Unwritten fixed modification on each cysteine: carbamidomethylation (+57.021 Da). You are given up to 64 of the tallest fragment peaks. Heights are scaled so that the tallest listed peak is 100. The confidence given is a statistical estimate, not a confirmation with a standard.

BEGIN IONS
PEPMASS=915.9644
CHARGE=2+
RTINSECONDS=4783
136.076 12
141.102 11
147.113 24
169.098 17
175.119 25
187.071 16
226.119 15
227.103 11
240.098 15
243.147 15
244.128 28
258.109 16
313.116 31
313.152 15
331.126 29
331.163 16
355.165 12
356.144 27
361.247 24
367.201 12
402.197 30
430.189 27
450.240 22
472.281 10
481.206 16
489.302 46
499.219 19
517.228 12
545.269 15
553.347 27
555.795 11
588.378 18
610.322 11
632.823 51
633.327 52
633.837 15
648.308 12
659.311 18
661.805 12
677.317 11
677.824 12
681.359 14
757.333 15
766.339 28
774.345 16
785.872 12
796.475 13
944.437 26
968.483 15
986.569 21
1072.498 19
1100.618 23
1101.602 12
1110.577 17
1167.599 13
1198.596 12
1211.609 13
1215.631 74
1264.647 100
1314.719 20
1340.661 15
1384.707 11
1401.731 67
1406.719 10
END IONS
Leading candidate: ADSGVSVDNGNNLVQTIK
ID confidence: firm
Also possible: none found
Mods: none | Elemental formula: C75H127N23O30 | Calculated monoisotopic mass: 1829.9119 Da | Precursor mass error: +1.3 ppm | Explained intensity: 41% | Bonds covered: 11 of 17 | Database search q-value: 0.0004 | Observed mass: 1829.914 Da
Annotated peaks:
  147.113 y1
  187.071 b2
  226.119 int. SGV-H2O
  244.128 int. SGV
  313.116 b4-H2O
  331.126 b4
  331.163 int. SGVS
  361.247 y3
  402.197 a5
  430.189 b5
  472.281 y4-NH3
  489.302 y4
  499.219 b6-H2O
  517.228 b6
  588.378 y5
  986.569 y9
  1100.618 y10
  1198.596 y11-NH3
  1215.631 y11
  1314.719 y12
  1384.707 y13-NH3
  1401.731 y13

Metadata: The digesting enzyme was trypsin. Dissociation method: HCD.